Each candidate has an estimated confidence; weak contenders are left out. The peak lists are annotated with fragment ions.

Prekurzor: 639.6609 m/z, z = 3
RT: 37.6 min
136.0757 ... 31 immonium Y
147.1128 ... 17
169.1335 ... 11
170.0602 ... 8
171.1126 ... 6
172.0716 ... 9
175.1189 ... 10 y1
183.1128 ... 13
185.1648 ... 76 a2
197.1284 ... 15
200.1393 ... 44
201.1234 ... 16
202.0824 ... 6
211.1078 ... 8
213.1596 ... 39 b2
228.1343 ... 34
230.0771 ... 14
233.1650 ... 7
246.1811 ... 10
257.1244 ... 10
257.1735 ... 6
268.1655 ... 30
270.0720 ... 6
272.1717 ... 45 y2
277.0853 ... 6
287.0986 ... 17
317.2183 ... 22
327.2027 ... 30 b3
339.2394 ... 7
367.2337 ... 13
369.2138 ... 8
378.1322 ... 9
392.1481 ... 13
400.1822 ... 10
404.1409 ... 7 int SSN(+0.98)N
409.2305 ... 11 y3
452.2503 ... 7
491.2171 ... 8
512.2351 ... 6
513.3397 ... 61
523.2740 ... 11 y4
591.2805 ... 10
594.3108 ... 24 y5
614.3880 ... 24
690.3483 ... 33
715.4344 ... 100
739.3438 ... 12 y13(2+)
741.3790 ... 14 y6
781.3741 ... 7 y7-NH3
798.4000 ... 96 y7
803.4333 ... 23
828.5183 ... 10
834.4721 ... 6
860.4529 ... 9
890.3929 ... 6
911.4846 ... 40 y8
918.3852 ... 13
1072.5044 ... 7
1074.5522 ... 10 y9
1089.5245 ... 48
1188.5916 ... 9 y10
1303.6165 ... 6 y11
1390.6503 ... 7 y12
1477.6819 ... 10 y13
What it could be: {"VLNLSSN(+0.98)NYLGFANHPR": "45%", "VINLSSN(+0.98)NYLGFANHPR": "45%"}
Observed mass: 1915.961 Da

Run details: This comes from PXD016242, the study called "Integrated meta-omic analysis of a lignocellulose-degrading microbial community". Sample conditions: organism: SEM1b microbial consortium (Ruminiclostridium thermocellum, Coprothermobacter proteolyticus, Methanothermobacter thermautotrophicus and others); material: cells from culture; medium: spruce cellulose medium; time: 23 h. The digest was prepared with trypsin. Note that the data were acquired on Q Exactive with HCD fragmentation.